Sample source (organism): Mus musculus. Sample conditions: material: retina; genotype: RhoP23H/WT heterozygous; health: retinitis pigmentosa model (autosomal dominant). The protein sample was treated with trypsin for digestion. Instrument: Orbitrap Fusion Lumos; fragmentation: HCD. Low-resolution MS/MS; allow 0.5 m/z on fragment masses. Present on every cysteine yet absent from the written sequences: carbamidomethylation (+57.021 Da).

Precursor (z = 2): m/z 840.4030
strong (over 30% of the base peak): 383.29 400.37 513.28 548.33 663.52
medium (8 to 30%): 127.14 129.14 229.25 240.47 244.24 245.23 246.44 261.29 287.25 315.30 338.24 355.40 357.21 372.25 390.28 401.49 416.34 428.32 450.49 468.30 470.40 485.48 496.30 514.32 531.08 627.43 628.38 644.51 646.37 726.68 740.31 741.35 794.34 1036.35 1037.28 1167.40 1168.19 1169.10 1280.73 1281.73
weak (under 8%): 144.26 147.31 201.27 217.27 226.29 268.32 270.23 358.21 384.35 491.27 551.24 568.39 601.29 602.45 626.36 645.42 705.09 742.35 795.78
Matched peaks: 129.14 y1-H2O | 147.31 y1 | 201.27 a2 | 229.25 b2 | 244.24 y2-NH3 | 261.29 y2 | 372.25 a3 or y3-H2O | 383.29 b3-NH3 | 384.35 b3-NH3+i | 390.28 y3 | 400.37 b3 | 401.49 b3+i | 485.48 a4 | 491.27 y4 | 496.30 b4-NH3 | 513.28 b4 | 548.33 y5 | 626.36 b5-H2O | 627.43 b5-NH3 | 628.38 b5-NH3+i | 644.51 b5 | 663.52 y6 | 726.68 y12^2 | 740.31 b6-NH3 | 794.34 y7 | 1036.35 y9 | 1037.28 y9+i | 1167.40 y10 | 1280.73 y11 | 1281.73 y11+i
Leading candidate: IDK(carb)LMIEMDGTENK
ID confidence: 0.90
Formula: C69H118N18O26S2
Calculated monoisotopic mass: 1678.7906 Da
Bond coverage: 11 of 13